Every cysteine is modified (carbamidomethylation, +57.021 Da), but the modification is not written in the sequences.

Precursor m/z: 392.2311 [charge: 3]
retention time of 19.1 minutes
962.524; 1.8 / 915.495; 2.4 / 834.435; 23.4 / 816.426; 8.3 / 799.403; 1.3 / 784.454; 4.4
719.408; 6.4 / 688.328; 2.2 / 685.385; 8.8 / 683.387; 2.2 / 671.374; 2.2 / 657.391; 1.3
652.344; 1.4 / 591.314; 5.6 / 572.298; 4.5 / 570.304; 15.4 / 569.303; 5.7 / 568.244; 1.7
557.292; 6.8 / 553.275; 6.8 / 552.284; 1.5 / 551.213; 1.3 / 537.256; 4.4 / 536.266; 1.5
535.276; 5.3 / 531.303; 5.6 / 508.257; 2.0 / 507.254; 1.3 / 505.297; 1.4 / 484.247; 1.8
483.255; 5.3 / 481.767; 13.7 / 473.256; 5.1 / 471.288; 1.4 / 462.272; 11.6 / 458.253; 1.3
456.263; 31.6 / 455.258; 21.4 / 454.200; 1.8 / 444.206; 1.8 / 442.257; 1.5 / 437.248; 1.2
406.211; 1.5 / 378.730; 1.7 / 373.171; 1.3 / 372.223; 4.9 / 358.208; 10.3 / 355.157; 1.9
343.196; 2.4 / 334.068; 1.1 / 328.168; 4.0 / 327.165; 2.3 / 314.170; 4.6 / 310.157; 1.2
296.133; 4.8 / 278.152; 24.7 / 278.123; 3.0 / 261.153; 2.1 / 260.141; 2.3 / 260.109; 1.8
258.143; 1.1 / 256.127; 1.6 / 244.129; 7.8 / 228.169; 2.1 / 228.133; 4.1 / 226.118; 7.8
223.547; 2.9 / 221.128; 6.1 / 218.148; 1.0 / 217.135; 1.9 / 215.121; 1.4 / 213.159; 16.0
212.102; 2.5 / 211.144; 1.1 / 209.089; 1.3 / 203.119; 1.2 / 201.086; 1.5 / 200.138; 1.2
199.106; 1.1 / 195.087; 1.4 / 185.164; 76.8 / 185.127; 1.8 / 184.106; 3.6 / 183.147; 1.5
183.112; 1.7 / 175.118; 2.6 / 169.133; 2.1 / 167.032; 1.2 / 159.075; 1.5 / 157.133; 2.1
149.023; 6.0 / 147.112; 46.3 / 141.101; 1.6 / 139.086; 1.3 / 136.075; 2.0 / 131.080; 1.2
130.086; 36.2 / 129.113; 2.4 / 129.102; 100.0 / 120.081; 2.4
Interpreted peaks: 129.102 = y1-H2O, 130.086 = y1-NH3, 147.112 = y1, 157.133 = internal AL-CO, 185.127 = internal AL, 185.164 = a2, 201.086 = internal EA, 213.159 = b2, 228.169 = internal VK, 244.129 = internal KD, 258.143 = internal KE, 260.141 = y2-H2O, 278.152 = y2, 314.170 = internal EAL, 343.196 = internal VKD, 355.157 = internal DKE-H2O, 372.223 = internal KDK, 373.171 = internal DKE, 444.206 = internal DKEA, 462.272 = y4, 471.288 = internal VKDK, 473.256 = y8-NH3(2+), 481.767 = y8(2+), 531.303 = y9(2+), 591.314 = y5, 719.408 = y6, 784.454 = b7, 816.426 = y7-H2O, 834.435 = y7, 962.524 = y8
Match: LVKDKEALMK
Confidence: very strong
PTMs: none | Theoretical neutral mass: 1173.6791 Da | Mass error: -6.5 ppm | Bonds covered: 9 of 9 | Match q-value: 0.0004 | Source protein: Myb-binding protein 1A (Mybbp1a, Q7TPV4) | Measured neutral mass: 1173.671 Da

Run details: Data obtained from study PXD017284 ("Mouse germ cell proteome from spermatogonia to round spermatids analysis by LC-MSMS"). The biological material was derived from Mus musculus. Sample details: material: male germ cells; fraction: fraction 3. Digestion of the proteins employed trypsin. MS/MS on Q Exactive HF, fragmentation by HCD.